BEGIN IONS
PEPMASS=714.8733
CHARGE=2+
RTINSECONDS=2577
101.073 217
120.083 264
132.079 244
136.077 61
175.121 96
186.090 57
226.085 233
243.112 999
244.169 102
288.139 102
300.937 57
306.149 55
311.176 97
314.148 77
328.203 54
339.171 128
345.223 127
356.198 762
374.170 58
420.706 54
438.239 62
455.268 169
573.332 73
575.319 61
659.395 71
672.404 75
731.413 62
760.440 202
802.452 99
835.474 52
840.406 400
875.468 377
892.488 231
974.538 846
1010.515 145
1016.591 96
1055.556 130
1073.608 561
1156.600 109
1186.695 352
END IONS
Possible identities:
  FSALGLPTDTHNR | 0.90
Mods: none | Share of listed intensity explained: 14% | Bond coverage: 4 of 12 | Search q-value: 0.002 | Source protein: DNA ligase (ligA, A0A9Q3XT17) | Position in protein: 253-265 | Residues whose order the peaks leave open: F1-A3, G5-L6, P7-N12
Fragment annotation: imm. F = 120.083; y1 = 175.121; b3-H2O = 288.139; b3 = 306.149; y7^2+ = 420.706; y7 = 840.406; y9 = 1010.515
Another precursor seems to contribute: GSQTYGYVLDTPK/2 at m/z 714.86, with y2 = 244.169; b4 = 374.170; y5 = 573.332; y6 = 672.404; y8 = 892.488; y9 = 1055.556; y10 = 1156.600

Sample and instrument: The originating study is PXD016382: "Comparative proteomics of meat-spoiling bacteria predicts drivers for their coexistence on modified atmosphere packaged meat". The sample: material: bacterial cells; medium: meat simulation medium; time: exponential growth phase. Proteolysis: trypsin. Instrument used: Q Exactive HF-X. Fragmentation used: HCD.